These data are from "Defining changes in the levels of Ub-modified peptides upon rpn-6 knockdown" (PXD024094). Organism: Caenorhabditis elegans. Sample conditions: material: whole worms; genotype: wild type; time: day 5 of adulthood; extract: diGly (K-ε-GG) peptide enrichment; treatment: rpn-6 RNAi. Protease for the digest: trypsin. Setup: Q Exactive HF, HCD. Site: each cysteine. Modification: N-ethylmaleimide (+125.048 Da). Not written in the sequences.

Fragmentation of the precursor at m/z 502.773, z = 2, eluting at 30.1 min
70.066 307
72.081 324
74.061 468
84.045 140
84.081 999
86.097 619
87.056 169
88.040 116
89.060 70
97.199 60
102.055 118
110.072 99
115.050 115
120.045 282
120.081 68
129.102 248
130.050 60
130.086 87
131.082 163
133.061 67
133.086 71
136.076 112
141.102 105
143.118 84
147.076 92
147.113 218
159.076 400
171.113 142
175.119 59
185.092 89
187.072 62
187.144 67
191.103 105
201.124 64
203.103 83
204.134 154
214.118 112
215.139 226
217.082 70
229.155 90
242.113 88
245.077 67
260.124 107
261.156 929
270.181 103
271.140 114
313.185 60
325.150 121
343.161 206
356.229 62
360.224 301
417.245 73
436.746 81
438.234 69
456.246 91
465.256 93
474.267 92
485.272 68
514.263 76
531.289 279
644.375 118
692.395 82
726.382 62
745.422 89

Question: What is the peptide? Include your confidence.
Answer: TGTTIGNVKN [99%]

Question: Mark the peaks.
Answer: 133.06 -> y1; 261.16 -> y2; 360.22 -> y3; 474.27 -> y4; 531.29 -> y5; 644.38 -> y6; 745.42 -> y7; 159.08 -> b2; 260.12 -> b3; 436.75 -> b9^2+; 115.05 -> y1-H2O; 514.26 -> y5-NH3; 242.11 -> b3-H2O; 343.16 -> b4-H2O; 456.25 -> b5-H2O; 726.38 -> b8-H2O; 74.06 -> a1; 131.08 -> a2; 143.12 -> IG-CO internal; 171.11 -> IG internal; 185.09 -> TT-H2O internal; 187.14 -> TI-CO internal; 203.10 -> TT internal; 214.12 -> NV internal; 215.14 -> TI internal; 271.14 -> GNV internal; 72.08 -> immonium V; 84.08 -> immonium K-NH3; 86.10 -> immonium L/I; 87.06 -> immonium N

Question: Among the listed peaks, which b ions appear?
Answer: b2, b3 and b9.

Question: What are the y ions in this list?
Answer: y1, y2, y3, y4, y5, y6 and y7.

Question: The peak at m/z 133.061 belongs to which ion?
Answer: The peak at m/z 133.061 is assigned to y1, which represents the last residue (N), charge 1+.